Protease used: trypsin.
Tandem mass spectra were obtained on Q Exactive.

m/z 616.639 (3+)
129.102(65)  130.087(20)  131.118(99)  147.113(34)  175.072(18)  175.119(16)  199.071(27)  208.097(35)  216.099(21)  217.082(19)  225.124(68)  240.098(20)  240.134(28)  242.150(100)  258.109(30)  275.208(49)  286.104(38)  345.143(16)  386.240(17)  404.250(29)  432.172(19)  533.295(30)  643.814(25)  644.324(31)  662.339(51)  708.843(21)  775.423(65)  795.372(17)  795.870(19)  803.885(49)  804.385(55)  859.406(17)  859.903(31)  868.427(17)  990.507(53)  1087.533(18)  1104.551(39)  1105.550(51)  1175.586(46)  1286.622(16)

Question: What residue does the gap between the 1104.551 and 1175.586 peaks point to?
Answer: The spacing of 71.035 matches alanine (A), whose residue mass is 71.037.

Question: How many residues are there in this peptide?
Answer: 16 residues in total.

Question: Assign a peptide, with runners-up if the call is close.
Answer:
1. LQSSEQANSQLEEEKK - 99%

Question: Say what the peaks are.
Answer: 129.102 [y1-H2O] | 130.087 [y1-NH3] | 147.113 [y1] | 175.072 [internal SS] | 199.071 [internal SE-H2O] | 216.099 [internal QS] | 217.082 [internal SE] | 225.124 [b2-NH3] | 240.098 [internal EQ-H2O] | 242.150 [b2] | 258.109 [internal EQ] | 275.208 [y2] | 345.143 [internal SEQ] | 386.240 [y3-H2O] | 404.250 [y3] | 432.172 [internal QSSE] | 533.295 [y4] | 643.814 [y11-NH3++] | 644.324 [y5-H2O] | 662.339 [y5] | 775.423 [y6] | 795.372 [y14-NH3++] | 795.870 [y14-NH3++ iso1] | 803.885 [y14++] | 804.385 [y14++ iso1] | 859.406 [y15-NH3++] | 859.903 [y15-NH3++ iso1] | 990.507 [y8] | 1087.533 [y9-NH3] | 1104.551 [y9] | 1105.550 [y9 iso1] | 1175.586 [y10] | 1286.622 [y11-NH3]

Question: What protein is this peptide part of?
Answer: Kinesin light chain (LOC103506178, A0A3Q0ILD3), residues 128 to 143.

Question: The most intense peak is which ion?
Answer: m/z 242.150 is assigned as b2, that is, the first 2 residues (LQ), charge 1+.

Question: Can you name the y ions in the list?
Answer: y1, y2, y3, y4, y5, y6, y8, y9, y10 and y14.